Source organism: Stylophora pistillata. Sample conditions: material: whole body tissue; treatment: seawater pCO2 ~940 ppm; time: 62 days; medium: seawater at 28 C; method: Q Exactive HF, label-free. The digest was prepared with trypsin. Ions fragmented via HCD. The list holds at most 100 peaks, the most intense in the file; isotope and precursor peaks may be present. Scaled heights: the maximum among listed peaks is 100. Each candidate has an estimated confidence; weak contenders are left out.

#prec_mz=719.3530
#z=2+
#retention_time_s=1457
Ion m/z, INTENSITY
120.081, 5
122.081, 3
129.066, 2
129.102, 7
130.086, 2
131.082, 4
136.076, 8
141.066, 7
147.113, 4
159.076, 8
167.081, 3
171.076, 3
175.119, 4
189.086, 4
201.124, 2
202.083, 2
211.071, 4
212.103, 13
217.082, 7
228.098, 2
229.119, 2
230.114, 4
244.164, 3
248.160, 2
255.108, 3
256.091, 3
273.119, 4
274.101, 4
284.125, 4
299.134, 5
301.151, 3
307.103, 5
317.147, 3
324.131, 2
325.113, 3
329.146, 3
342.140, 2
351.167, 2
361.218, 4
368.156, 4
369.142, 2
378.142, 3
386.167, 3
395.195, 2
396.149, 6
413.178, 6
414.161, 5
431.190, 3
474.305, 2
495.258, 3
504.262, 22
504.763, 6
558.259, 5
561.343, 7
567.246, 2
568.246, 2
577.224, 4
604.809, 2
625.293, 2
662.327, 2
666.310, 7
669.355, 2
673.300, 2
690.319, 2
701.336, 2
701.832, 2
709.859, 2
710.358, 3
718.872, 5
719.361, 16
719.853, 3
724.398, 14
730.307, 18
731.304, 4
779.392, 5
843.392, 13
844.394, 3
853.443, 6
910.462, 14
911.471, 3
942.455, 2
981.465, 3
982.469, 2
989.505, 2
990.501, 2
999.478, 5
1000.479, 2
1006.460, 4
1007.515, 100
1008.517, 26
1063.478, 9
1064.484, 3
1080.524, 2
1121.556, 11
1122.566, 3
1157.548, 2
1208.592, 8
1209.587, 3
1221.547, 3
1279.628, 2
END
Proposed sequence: ASASNPGEYSLSVR
Estimated probability: 0.99
Runners-up: none close
Modifications: none; Formula: C60H96N18O23; Matched intensity: 56%; From protein: Dual adapter for phosphotyrosine and 3-phosphotyrosine and 3-phosphoinositide (Dapp1, A0A2B4RE70); Observed mass: 1436.691 Da; Residues the ladder does not order: A1-S2, Y9-S10, S12-V13
Interpreted peaks:
- y9, 1007.515
- y9 isotope, 1008.517
- y9 2+, 504.262
- y8, 910.462
- y6, 724.398
- b3-H2O, 212.103
- y10, 1121.556
- y11, 1208.592
- b2, 159.076
- immonium Y, 136.076
- b2-H2O, 141.066
- b5-H2O, 413.178
- y9 2+ isotope, 504.763
- y7, 853.443
- b4-H2O, 299.134
- b5-NH3, 414.161
- y3, 361.218
- b3, 230.114
- int. ASN, 273.119
- y1, 175.119
- int. PGE, 284.125
- a2, 131.082
- b4, 317.147
- y11 isotope, 1209.587
- int. ASN-H2O, 255.108
- b5, 431.190
- y8 isotope, 911.471
- y10 isotope, 1122.566
- y9-H2O 2+, 495.258
- y4, 474.305
- y9-H2O, 989.505
- int. SN, 202.083
- int. SL, 201.124
- y12, 1279.628
- y9-H2O isotope, 990.501
- b7-H2O, 567.246